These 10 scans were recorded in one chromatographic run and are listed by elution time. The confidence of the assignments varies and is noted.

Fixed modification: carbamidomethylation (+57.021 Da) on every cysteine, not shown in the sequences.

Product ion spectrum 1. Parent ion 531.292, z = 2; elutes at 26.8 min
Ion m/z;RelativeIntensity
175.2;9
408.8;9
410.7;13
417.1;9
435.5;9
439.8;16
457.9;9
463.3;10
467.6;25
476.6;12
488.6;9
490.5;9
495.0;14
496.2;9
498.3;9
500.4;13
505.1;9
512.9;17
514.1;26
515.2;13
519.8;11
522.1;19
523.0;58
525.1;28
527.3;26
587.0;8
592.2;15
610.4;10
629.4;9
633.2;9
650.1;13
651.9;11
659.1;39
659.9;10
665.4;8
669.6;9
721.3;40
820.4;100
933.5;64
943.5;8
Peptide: KLVEECKR
Assignment confidence: 95%
Mods: only the fixed ones
Theoretical neutral mass: 1060.5699 Da
Explained intensity: 34%
Bond coverage: 6 of 7
Protein's organism: Pogona vitticeps
Order not fixed by the main ion series: C6-K7
Explained peaks:
y1 175.2
y6++ 410.7
y3 463.3
y4 592.2
y5 721.3
y6 820.4
y7 933.5

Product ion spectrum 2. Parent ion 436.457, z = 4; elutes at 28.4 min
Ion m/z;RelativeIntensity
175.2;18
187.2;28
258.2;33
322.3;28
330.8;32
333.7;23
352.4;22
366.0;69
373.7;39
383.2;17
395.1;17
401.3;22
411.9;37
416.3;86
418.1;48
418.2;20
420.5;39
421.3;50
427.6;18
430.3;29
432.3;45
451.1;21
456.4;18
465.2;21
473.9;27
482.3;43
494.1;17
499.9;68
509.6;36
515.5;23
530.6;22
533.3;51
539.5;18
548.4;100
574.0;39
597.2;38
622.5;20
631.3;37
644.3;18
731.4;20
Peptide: no peptide assigned

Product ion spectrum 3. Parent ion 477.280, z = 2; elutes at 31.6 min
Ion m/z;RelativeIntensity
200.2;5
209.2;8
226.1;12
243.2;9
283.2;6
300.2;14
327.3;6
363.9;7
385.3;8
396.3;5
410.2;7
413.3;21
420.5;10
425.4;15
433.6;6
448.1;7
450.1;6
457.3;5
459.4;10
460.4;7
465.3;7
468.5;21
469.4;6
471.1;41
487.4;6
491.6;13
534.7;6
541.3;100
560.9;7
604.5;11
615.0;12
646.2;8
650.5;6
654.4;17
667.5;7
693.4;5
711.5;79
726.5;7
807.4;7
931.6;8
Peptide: NKGIPATPR
Assignment confidence: 85%
Mods: none
Theoretical neutral mass: 952.5454 Da
Explained intensity: 56%
Bond coverage: 4 of 8
Protein's organism: Pogona vitticeps
Order not fixed by the main ion series: P5-R9
Explained peaks:
b2-NH3 226.1
b2 243.2
b3-NH3 283.2
b3 300.2
a4 385.3
b4-NH3 396.3
b4 413.3
y8++ 420.5
p-H2O++ 468.5
y5 541.3
y6 654.4
y7-H2O 693.4
y7 711.5

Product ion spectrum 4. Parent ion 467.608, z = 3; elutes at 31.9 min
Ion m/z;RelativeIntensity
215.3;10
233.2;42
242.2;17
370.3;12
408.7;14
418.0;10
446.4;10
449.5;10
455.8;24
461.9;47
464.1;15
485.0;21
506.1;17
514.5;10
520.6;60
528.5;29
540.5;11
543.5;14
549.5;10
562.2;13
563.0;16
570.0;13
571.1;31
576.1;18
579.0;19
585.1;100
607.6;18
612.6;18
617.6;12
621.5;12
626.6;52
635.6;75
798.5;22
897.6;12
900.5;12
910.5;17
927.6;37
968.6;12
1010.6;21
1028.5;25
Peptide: no reliable match

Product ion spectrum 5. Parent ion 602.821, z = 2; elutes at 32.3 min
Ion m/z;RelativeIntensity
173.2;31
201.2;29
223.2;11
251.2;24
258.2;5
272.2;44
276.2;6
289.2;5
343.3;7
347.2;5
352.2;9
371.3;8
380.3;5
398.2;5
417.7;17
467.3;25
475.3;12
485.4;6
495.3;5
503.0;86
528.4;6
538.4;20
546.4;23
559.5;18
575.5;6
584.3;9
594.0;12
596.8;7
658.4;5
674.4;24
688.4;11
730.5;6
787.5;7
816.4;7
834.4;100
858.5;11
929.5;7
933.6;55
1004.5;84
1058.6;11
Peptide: unidentified

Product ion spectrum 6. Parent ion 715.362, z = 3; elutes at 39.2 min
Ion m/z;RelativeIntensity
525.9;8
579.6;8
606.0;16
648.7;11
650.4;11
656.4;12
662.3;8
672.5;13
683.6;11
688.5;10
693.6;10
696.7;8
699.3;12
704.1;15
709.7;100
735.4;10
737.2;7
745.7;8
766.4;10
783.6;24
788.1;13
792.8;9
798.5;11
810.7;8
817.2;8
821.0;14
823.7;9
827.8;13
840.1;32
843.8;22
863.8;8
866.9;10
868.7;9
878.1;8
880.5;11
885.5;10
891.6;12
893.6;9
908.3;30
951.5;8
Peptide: unidentified

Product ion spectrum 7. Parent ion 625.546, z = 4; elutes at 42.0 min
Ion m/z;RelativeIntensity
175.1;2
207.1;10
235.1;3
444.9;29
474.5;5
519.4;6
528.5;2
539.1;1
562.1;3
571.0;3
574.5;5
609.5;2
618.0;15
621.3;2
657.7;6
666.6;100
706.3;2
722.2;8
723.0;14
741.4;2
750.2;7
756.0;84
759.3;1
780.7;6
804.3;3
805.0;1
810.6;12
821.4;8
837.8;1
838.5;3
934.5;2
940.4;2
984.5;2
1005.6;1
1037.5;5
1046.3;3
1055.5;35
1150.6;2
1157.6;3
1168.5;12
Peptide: none found

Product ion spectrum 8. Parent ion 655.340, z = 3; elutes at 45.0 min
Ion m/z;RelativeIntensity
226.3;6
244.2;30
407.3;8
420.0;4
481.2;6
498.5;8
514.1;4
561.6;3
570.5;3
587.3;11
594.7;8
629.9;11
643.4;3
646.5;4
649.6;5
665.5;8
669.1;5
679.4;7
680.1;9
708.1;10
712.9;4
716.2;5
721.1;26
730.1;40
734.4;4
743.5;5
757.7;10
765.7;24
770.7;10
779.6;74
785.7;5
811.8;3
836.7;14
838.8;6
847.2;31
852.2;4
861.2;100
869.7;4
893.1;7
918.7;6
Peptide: ARMRPPEGYEAVTVYPK
Assignment confidence: 90%
Mods: none
Theoretical neutral mass: 1962.9986 Da
Explained intensity: 62%
Bond coverage: 6 of 16
Protein's organism: Pogona vitticeps
Order not fixed by the main ion series: A1-E7, G8-A11, P16-K17
Explained peaks:
y2-H2O 226.3
y2 244.2
y3 407.3
b7++ 420.0
b4-NH3 498.5
b11++ 629.9
p-H2O+++ 649.6
b12++ 679.4
b13-H2O++ 721.1
b13++ 730.1
b14-H2O++ 770.7
b14++ 779.6
b15++ 861.2

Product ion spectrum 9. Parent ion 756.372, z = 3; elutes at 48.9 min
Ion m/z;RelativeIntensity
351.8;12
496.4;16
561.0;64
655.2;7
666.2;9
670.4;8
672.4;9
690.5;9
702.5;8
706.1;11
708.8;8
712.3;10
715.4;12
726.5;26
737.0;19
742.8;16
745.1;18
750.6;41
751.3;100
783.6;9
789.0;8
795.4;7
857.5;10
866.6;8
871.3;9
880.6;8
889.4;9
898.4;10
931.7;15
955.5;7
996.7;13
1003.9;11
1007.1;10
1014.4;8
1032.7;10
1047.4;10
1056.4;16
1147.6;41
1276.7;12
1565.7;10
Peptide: none found

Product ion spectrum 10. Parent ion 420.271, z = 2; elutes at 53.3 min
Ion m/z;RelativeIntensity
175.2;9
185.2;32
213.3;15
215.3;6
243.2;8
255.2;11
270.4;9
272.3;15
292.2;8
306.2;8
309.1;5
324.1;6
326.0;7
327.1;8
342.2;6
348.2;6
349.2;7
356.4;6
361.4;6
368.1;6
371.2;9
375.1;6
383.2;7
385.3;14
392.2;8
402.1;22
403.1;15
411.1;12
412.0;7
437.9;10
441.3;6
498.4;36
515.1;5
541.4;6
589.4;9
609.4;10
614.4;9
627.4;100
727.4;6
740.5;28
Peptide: VLELIPR
Assignment confidence: 95%
Mods: none
Theoretical neutral mass: 838.5276 Da
Explained intensity: 57%
Bond coverage: 6 of 6
Protein's organism: Pogona vitticeps
Order not fixed by the main ion series: none
Explained peaks:
y1 175.2
a2 185.2
b2 213.3
y2-NH3 255.2
y2 272.3
b3 342.2
y3 385.3
p-H2O++ 411.1
y4 498.4
y5-H2O 609.4
y5 627.4
y6 740.5

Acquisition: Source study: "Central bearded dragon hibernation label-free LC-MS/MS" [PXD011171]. The sample was prepared from Pogona vitticeps. Proteolysis was carried out with trypsin. Data were collected on Orbitrap Fusion Lumos. Fragment masses are of low resolution, good to about 0.5 m/z.